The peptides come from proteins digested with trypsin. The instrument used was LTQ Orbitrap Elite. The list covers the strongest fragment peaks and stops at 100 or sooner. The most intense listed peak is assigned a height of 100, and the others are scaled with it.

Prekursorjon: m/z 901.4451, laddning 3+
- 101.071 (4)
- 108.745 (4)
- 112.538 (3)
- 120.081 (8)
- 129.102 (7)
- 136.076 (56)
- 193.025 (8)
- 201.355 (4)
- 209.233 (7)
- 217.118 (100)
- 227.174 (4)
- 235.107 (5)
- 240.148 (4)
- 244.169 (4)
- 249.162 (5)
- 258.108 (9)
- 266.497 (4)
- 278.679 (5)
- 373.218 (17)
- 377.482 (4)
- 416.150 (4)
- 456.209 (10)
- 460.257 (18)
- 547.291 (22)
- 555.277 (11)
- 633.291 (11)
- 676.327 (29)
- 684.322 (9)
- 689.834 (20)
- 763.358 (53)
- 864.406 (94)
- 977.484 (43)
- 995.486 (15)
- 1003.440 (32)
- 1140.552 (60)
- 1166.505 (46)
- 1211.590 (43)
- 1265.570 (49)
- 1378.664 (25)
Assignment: APSAEVEM[+15.9949]TAYVLLAYLTSESSRPT
Reliability: almost certain, 99%
Formula: C118H188N28O42S
Monoisotopic mass: 2701.3157 Da
Bonds covered: 15 of 24
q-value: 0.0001
Neutral mass: 2701.313 Da
Peptide ends: one end was not made by the enzyme
Residues whose order the peaks leave open: A1-E5, M8-A10, E20-S22, P24-T25
Fragment ions:
- y2, 217.118
- y8, 864.406
- y10, 1140.552
- imm(Y), 136.076
- y7, 763.358
- b12, 1265.570
- b11, 1166.505
- y9, 977.484
- y11, 1211.590
- b10, 1003.440
- y6, 676.327
- b13, 1378.664
- y3, 373.218
- b6, 555.277
- b5, 456.209
- b7, 684.322
- internal AY, 235.107
- internal LL, 227.174